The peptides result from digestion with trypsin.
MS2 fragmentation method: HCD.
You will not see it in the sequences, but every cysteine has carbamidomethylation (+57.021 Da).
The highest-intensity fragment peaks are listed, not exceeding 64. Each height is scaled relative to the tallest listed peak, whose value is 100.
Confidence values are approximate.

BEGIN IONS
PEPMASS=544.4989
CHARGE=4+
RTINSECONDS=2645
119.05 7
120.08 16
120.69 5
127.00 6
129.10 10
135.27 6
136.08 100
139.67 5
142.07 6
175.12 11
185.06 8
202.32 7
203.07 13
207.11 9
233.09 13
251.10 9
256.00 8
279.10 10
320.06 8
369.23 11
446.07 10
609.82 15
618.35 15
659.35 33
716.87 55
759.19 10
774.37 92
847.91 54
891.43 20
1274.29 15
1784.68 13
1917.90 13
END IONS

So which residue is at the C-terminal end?
It is arginine (R).

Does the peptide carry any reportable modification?
Modifications to report: none.

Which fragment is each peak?
175.12 (y_1), 618.35 (y_4), 609.82 (y_9²⁺), 659.35 (y_10²⁺), 716.87 (y_11²⁺), 774.37 (y_12²⁺), 847.91 (y_13²⁺), 891.43 (y_14²⁺), 279.10 (b_2), 251.10 (a_2), 185.06 (int DS-H2O), 203.07 (int DS), 120.08 (immonium F), 136.08 (immonium Y)

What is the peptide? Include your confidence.
YDDSFDDVDRTLDEWKR (high)

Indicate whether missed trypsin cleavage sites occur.
2: after R10 and K16.

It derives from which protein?
Mitogen-activated protein kinase 12 (MAPK12, P53778), residues 326 to 342.

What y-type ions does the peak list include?
y1, y4, y9, y10, y11, y12, y13 and y14.

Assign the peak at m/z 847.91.
You are looking at y_13²⁺ at m/z 847.91, which corresponds to the last 13 residues (FDDVDRTLDEWKR), charge 2+.